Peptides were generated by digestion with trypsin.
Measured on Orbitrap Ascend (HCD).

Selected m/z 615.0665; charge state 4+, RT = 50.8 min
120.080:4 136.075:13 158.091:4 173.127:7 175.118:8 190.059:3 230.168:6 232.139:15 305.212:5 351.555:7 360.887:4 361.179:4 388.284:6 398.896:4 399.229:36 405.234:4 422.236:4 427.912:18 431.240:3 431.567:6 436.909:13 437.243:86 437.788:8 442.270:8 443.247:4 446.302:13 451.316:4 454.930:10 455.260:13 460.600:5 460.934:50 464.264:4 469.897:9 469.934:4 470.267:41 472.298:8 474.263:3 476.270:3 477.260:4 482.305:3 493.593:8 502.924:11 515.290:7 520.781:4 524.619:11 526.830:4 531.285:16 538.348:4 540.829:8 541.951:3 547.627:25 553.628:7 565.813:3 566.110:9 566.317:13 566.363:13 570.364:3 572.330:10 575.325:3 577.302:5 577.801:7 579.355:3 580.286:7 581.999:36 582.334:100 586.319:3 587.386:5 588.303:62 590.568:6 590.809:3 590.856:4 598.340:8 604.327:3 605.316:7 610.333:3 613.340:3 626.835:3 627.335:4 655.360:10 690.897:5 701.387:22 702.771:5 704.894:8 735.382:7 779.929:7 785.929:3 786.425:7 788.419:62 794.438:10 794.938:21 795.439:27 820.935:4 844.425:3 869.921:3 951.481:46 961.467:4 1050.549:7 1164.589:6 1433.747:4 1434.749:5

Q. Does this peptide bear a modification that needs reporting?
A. Yes, modified as follows: a TMTpro tag on the N-terminus, a TMTpro tag on K2 and phosphorylation on S3.

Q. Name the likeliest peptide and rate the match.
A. (tmtpro)-HK(tmtpro)S(ph)HDNVYSLGGLEGR
Estimated confidence: 99%

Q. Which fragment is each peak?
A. {"Y immonium": 136.075, "y1-NH3": 158.091, "y1": 175.118, "y2": 232.139, "tag ion": 305.212, "y3": 361.179, "b2^2+": 437.788, "b1": 442.270, "b6^3+": 469.897, "b3-H3PO4^2+": 472.298, "y4": 474.263, "b7^3+": 502.924, "y5": 531.285, "b4-H3PO4^2+": 540.829, "y6": 588.303, "parent-H3PO4^4+": 590.568, "b5-H3PO4^2+": 598.340, "b6-H3PO4^2+": 655.360, "y7": 701.387, "b7-H3PO4^2+": 704.894, "b8-H3PO4^2+": 786.425, "y8": 788.419, "b9-H2O^2+": 869.921, "y9": 951.481, "y10": 1050.549, "y11": 1164.589}

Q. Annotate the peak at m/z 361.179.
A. m/z 361.179 corresponds to y3, i.e. the last 3 residues (EGR), charge 1+.

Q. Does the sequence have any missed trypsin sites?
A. n = 1; after K2.

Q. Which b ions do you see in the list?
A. b1, b2, b6 and b7.